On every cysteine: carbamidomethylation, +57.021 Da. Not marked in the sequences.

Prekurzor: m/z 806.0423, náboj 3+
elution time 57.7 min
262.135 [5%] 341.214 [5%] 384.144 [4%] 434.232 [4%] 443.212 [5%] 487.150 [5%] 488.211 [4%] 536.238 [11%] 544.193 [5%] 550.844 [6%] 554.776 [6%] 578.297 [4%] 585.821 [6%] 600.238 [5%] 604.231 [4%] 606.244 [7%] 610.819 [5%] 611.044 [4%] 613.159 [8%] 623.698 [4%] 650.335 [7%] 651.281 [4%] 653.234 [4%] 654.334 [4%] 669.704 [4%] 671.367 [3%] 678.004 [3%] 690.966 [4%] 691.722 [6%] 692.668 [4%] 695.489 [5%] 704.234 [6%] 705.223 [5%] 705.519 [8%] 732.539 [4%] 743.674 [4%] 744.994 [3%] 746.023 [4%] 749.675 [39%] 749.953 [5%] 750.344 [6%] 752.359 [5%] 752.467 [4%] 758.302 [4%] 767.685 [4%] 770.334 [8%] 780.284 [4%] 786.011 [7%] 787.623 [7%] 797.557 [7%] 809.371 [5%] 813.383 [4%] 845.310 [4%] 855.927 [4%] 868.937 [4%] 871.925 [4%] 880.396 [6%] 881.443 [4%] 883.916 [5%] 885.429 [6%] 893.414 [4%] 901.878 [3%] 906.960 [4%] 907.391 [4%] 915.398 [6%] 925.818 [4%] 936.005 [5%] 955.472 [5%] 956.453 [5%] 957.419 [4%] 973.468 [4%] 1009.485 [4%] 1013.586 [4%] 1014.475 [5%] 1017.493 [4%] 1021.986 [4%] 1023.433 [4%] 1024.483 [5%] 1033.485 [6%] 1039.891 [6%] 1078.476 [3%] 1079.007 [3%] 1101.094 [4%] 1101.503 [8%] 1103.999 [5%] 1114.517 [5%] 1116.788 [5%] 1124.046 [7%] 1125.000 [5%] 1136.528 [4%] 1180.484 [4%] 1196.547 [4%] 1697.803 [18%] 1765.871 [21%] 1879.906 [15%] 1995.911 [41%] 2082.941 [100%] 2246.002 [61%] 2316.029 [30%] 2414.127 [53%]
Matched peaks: 262.14 is y2, 650.34 is y6, 880.40 is y8, 610.82 is y11^2, 654.33 is y12^2, 1765.87 is y16, 1995.91 is y18, 2082.94 is y19, 2246.00 is y20, 536.24 is b5, 1114.52 is y20-H2O^2
Best candidate: VAYSDDGQSWSIVKDDVTSTDK
How sure: highly likely
Modified residues: none
Elemental formula: C103H158N26O41
Monoisotopic mass: 2415.1078 Da
Matched intensity: 33%
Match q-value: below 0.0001
Precursor neutral mass: 2415.105 Da
Residues whose order the peaks leave open: V1-A2, G7-W10, I12-K14, V17-T20, D21-K22

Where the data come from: enzyme=trypsin. MS/MS acquired on timsTOF Pro.